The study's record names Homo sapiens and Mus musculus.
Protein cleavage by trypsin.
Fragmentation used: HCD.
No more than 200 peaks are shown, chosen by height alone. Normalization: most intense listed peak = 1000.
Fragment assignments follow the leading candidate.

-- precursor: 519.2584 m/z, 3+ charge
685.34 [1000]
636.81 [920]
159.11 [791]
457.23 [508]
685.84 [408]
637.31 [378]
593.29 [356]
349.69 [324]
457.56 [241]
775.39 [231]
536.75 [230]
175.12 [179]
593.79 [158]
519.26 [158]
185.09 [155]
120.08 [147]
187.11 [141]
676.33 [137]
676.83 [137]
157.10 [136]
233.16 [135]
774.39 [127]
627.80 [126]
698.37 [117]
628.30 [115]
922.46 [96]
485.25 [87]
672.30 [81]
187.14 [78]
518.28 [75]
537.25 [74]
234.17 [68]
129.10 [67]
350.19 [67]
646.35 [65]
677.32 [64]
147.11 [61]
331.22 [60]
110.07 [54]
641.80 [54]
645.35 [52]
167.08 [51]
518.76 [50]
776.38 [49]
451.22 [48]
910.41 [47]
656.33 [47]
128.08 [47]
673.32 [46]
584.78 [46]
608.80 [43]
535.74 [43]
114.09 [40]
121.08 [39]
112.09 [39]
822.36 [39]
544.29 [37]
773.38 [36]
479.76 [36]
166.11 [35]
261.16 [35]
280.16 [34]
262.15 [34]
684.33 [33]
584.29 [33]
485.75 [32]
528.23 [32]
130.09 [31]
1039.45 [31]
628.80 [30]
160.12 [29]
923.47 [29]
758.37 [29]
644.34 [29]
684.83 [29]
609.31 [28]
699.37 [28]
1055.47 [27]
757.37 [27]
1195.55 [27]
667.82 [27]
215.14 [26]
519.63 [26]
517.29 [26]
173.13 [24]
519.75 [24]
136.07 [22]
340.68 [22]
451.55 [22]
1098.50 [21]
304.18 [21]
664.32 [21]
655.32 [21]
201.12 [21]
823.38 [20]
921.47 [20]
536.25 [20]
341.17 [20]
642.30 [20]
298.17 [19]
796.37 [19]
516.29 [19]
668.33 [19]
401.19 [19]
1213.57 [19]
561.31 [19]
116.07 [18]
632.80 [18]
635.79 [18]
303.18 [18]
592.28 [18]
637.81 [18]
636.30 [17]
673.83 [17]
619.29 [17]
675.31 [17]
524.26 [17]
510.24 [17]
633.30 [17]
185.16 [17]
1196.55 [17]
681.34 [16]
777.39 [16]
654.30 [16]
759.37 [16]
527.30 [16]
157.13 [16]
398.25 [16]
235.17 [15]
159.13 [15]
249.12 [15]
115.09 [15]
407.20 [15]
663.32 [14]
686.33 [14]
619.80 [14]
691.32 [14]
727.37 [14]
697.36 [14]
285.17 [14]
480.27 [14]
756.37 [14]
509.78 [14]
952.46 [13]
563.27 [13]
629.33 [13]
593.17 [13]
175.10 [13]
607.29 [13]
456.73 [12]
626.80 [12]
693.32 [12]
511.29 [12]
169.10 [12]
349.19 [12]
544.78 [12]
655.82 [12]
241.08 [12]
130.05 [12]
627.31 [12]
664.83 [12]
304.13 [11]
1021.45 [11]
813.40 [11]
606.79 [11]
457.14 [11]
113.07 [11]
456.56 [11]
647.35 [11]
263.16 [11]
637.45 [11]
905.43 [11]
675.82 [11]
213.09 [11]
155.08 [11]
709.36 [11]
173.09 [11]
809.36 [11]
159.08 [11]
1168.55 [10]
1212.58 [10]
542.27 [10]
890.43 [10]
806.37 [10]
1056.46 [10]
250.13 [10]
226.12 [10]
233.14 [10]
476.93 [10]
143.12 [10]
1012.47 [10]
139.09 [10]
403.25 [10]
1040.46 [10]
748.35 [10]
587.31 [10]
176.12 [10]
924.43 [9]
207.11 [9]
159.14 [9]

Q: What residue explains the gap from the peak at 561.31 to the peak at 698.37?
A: Difference 137.06, in line with histidine (H) (residue mass 137.06).

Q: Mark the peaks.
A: 175.12 y1, 331.22 y2, 166.11 y2++, 561.31 y4, 698.37 y5, 349.69 y5++, 813.40 y6, 407.20 y6++, 456.73 y7++, 485.25 y8++, 536.75 y9++, 593.29 y10++, 636.81 y11++, 685.34 y12++, 457.23 y12+++, 187.11 b2, 691.32 b13++, 544.29 y4-NH3, 681.34 y5-NH3, 340.68 y5-H2O++, 341.17 y5-NH3++, 796.37 y6-NH3, 952.46 y8-NH3, 1055.47 y9-NH3, 528.23 y9-NH3++, 1168.55 y10-NH3, 584.29 y10-H2O++, 584.78 y10-NH3++, 627.80 y11-H2O++, 676.33 y12-H2O++, 169.10 b2-H2O, 159.11 a2, 519.26 p+++, 129.10 internal GV-CO, 157.10 internal GV, 167.08 internal PS-H2O, 173.13 internal SL-CO, 185.09 internal PS, 201.12 internal SL, 280.16 internal PSL-H2O, 298.17 internal PSL, 304.13 internal SLC, 401.19 internal PSLC, 524.26 internal HTER, 110.07 imm H, 112.09 imm R-NH3, 160.12 a2 13C, 176.12 y1 13C, 350.19 y5++ 13C, 457.56 y12+++ 13C, 485.75 y8++ 13C, 537.25 y9++ 13C, 593.79 y10++ 13C, 628.30 y11-H2O++ 13C, 628.80 y11-H2O++ 13C2, 637.31 y11++ 13C, 637.81 y11++ 13C2, 676.83 y12-H2O++ 13C, 677.32 y12-H2O++ 13C2, 685.84 y12++ 13C, 699.37 y5 13C

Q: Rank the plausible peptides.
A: SVPSLCGVDHTERR
Probability: 99%